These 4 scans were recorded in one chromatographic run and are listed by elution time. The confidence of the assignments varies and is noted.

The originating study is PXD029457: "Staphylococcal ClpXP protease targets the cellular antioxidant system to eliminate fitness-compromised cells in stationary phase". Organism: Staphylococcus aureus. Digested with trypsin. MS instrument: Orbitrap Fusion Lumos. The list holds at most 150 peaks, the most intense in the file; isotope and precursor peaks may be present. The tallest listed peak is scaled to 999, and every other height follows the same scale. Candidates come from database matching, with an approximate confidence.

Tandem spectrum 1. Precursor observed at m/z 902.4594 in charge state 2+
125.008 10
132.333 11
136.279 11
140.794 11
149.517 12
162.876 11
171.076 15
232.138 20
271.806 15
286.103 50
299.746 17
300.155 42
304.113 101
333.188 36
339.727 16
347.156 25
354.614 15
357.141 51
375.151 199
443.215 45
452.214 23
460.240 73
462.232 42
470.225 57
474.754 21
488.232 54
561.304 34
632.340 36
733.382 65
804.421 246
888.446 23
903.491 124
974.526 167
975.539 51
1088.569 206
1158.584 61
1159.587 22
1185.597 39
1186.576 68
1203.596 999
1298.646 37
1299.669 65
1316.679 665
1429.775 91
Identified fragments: 488.23 [y4]; 1185.60 [b12-H2O]; 1186.58 [b12-NH3]; 1203.60 [b12]; 1299.67 [b13-NH3]; 1316.68 [b13]
Best match: VASM(+15.99)SGVKENALLGHM(+15.99)K, 45%

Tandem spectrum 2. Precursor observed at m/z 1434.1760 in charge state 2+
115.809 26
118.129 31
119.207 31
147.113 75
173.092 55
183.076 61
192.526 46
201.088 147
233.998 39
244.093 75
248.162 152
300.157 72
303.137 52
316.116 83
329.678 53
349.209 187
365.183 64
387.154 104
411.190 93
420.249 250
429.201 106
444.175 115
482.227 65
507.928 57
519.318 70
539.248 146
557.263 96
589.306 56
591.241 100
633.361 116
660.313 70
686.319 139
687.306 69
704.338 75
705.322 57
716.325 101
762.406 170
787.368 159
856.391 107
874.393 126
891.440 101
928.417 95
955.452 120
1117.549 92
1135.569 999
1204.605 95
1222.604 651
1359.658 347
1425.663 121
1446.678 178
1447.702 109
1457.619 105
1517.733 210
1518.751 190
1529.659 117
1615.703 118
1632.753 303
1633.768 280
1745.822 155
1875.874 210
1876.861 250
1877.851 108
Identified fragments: 147.11 [y1]; 173.09 [a2]; 183.08 [b2-H2O]; 201.09 [b2]; 244.09 [int EN]; 248.16 [y2]; 300.16 [int AID]; 349.21 [y3]; 411.19 [b4-H2O]; 420.25 [y4]; 429.20 [b4]; 482.23 [b5-H2O]; 519.32 [y5]; 539.25 [b6-H2O]; 557.26 [b6]; 633.36 [y6]; 686.32 [b7-H2O]; 704.34 [b7]; 716.33 [int PFEENV]; 762.41 [y7]; 787.37 [b8-H2O]; 874.39 [b9-H2O]; 891.44 [y8]; 1117.55 [y10-H2O]; 1135.57 [y10]; 1204.61 [y11-H2O]; 1222.60 [y11]; 1359.66 [y12]; 1425.66 [precursor-NH3++]; 1446.68 [y13]; 1517.73 [y14]; 1632.75 [y15]; 1633.77 [y15 iso1]; 1745.82 [y16]
Best match: EAIDAGFTSVMIDASHSPFEENVATTK, 99%

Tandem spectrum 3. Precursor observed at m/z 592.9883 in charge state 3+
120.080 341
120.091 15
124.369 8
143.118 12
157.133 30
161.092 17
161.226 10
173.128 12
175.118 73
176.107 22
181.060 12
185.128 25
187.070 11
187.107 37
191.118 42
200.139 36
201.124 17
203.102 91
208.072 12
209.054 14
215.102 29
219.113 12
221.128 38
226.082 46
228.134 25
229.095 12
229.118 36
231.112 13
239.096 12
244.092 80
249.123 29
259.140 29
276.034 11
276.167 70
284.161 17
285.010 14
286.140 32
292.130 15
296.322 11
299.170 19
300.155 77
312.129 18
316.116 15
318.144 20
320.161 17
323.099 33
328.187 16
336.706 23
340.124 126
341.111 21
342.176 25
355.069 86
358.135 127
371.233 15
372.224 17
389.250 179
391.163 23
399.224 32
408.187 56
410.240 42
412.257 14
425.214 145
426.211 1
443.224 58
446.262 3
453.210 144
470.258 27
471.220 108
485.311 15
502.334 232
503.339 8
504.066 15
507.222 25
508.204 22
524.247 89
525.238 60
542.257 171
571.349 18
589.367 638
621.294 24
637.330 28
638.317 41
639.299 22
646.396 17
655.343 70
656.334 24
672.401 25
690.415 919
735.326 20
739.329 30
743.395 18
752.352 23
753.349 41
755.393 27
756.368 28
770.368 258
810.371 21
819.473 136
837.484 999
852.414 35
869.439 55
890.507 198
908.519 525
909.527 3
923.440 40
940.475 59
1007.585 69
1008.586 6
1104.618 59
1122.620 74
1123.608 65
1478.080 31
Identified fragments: 120.08 [imm(F)]; 157.13 [int IA-CO]; 173.13 [int SL-CO]; 175.12 [y1]; 185.13 [int IA]; 187.11 [int DV-CO]; 191.12 [int AF-CO]; 200.14 [int NI-CO]; 201.12 [int SL]; 215.10 [int DV]; 219.11 [int AF]; 221.13 [int FT-CO]; 226.08 [b2-H2O]; 228.13 [int NI]; 229.10 [int NN]; 229.12 [int ID]; 231.11 [int FT-H2O]; 244.09 [b2]; 249.12 [int FT]; 259.14 [y2-NH3]; 276.17 [y2]; 286.14 [int DVA]; 299.17 [int NIA]; 300.16 [int AID]; 320.16 [int AFT]; 328.19 [int IDV]; 336.71 [y6-H2O++]; 340.12 [b3-H2O]; 341.11 [b3-NH3]; 342.18 [int NNI]; 358.14 [b3]; 372.22 [y3-NH3]; 389.25 [y3]; 399.22 [int AIDV]; 410.24 [y7-H2O++]; 412.26 [int NIAI]; 443.22 [a4]; 453.21 [b4-H2O]; 471.22 [b4]; 485.31 [y4-NH3]; 502.33 [y4]; 503.34 [y4 iso1]; 524.25 [b5-H2O]; 542.26 [b5]; 589.37 [y5]; 637.33 [b6-H2O]; 638.32 [b6-NH3]; 655.34 [b6]; 672.40 [y6-H2O]; 690.42 [y6]; 752.35 [b7-H2O]; 770.37 [b7]; 819.47 [y7-H2O]; 837.48 [y7]; 852.41 [b8-NH3]; 869.44 [b8]; 890.51 [y8-H2O]; 908.52 [y8]; 909.53 [y8 iso1]; 923.44 [b9-NH3]; 940.48 [b9]; 1007.59 [y9]; 1008.59 [y9 iso1]; 1122.62 [y10]
Best match: ENNIAIDVAFTSLLTR, 99%

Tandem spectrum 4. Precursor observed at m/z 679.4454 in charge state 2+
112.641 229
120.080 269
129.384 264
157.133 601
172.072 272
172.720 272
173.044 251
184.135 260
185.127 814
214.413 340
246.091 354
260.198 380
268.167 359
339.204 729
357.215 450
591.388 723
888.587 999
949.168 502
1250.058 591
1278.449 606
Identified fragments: 120.08 [imm(F)]; 157.13 [a2]; 185.13 [b2]; 260.20 [y2]; 268.17 [b3-H2O]; 339.20 [b4-H2O]; 357.22 [b4]; 591.39 [y5]; 888.59 [y8]
Best match: ALTAIALLFAILK, 90%